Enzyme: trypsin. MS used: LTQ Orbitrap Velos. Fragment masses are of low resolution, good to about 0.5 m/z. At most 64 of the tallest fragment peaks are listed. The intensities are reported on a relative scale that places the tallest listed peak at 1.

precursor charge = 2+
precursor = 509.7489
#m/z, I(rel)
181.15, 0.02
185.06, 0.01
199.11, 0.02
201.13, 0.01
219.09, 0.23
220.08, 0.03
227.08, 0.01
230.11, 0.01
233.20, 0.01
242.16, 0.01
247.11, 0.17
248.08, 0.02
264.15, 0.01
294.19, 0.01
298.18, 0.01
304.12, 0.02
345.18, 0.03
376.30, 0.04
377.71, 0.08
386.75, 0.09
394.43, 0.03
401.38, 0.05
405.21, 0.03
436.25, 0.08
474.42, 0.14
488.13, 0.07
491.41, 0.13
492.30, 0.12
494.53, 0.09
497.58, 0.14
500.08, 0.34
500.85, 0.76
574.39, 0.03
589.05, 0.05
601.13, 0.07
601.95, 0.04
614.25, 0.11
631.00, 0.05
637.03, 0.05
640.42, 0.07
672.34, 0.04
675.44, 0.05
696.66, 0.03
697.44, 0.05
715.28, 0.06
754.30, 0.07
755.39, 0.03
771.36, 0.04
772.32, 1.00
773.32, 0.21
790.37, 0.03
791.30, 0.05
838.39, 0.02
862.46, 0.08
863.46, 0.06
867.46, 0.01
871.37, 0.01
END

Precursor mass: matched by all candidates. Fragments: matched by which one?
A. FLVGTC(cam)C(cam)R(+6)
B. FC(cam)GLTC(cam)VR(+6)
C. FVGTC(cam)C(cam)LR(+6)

FVGTC(cam)C(cam)LR(+6) (C). The matched b and y ions number 6 for A, 4 for B and 12 for C.

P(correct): 99%
Fragment annotation: 181.15 y1; 614.25 y4; 715.28 y5; 772.32 y6; 386.75 y6²⁺; 247.11 b2; 405.21 b4; 754.30 y6-H2O; 377.71 y6-H2O²⁺; 219.09 a2; 500.85 p-H2O²⁺; 773.32 y6 13C